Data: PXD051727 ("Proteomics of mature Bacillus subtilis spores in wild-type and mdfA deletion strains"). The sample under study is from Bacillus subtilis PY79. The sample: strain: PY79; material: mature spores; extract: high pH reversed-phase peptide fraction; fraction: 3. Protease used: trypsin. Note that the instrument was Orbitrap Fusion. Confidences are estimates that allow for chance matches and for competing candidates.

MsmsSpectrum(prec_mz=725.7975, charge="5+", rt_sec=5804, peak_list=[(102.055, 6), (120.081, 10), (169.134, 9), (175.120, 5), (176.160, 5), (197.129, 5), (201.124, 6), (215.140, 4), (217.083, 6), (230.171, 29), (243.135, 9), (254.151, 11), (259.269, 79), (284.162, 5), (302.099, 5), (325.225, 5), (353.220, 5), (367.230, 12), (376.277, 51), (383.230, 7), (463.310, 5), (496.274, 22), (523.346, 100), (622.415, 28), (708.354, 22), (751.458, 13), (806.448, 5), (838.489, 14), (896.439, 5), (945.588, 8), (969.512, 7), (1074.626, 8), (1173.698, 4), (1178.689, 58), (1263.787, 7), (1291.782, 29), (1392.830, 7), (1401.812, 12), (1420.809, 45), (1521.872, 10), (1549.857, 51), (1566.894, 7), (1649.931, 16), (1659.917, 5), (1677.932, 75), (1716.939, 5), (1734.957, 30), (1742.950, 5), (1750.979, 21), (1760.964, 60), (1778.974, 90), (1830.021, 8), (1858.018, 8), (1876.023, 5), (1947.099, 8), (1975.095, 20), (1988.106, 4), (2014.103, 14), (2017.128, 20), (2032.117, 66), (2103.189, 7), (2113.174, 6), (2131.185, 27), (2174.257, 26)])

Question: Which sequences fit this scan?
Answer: [TMT6plex]-HEPDLK[TMT6plex]IEEQTPVGVLEADDLSEVFK[TMT6plex]
Estimated confidence: 99%

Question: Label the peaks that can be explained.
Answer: {"102.055": "imm E", "120.081": "imm F", "169.134": "internal PV-CO", "197.129": "internal PV", "201.124": "internal LS", "215.140": "internal IE-CO", "217.083": "internal SE", "230.171": "cleaved tag", "243.135": "internal IE", "254.151": "internal PVG", "302.099": "internal ADD", "353.220": "internal PVGV", "367.230": "b1", "376.277": "y1", "496.274": "b2", "523.346": "y2", "622.415": "y3", "708.354": "b4", "751.458": "y4", "838.489": "y5", "1178.689": "b6", "1263.787": "a7", "1291.782": "b7", "1521.872": "a9", "1549.857": "b9", "1649.931": "a10", "1659.917": "b10-H2O", "1677.932": "b10", "1750.979": "a11", "1760.964": "b11-H2O", "1778.974": "b11", "1858.018": "b12-H2O", "1876.023": "b12", "1947.099": "a13", "1975.095": "b13", "2014.103": "b14-H2O", "2032.117": "b14", "2103.189": "a15", "2113.174": "b15-H2O", "2131.185": "b15"}

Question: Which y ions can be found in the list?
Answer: y1, y2, y3, y4 and y5.

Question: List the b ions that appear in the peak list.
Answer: b1, b2, b4, b6, b7, b9, b10, b11, b12, b13, b14 and b15.